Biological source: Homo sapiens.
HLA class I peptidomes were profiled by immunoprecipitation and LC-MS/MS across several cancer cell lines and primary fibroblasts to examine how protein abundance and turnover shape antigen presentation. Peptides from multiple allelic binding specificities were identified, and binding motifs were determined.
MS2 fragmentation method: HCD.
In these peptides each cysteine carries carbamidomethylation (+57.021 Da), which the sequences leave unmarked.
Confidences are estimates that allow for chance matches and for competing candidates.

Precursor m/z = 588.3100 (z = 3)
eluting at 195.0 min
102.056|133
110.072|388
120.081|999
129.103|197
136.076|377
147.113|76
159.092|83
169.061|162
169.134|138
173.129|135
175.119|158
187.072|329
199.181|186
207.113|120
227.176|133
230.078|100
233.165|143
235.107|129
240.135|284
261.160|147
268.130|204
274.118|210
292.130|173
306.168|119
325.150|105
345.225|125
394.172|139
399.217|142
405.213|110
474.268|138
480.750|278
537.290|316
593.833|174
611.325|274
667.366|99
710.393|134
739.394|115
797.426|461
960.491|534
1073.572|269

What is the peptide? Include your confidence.
EGVGSFLLYSVHEGIR
How sure: confident, 99%

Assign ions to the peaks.
a1 at 102.056 | immonium H at 110.072 | immonium F at 120.081 | immonium Y at 136.076 | b2-H2O at 169.061 | y1 at 175.119 | b2 at 187.072 | internal LL-CO at 199.181 | internal SF-CO at 207.113 | internal LL at 227.176 | internal FL-CO at 233.165 | internal SF at 235.107 | internal FL at 261.160 | b3-H2O at 268.130 | internal GSF-H2O at 274.118 | internal GSF at 292.130 | y5++ at 306.168 | b4-H2O at 325.150 | y3 at 345.225 | y7++ at 399.217 | internal GSFL at 405.213 | y4 at 474.268 | y8++ at 480.750 | y9++ at 537.290 | y10++ at 593.833 | y5 at 611.325 | y11++ at 667.366 | y6 at 710.393 | y13++ at 739.394 | y7 at 797.426 | y8 at 960.491 | y9 at 1073.572

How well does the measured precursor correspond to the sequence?
The calculated m/z is 588.3089, so the error is +1.8 ppm.

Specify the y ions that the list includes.
y1, y3, y4, y5, y6, y7, y8, y9, y10, y11 and y13.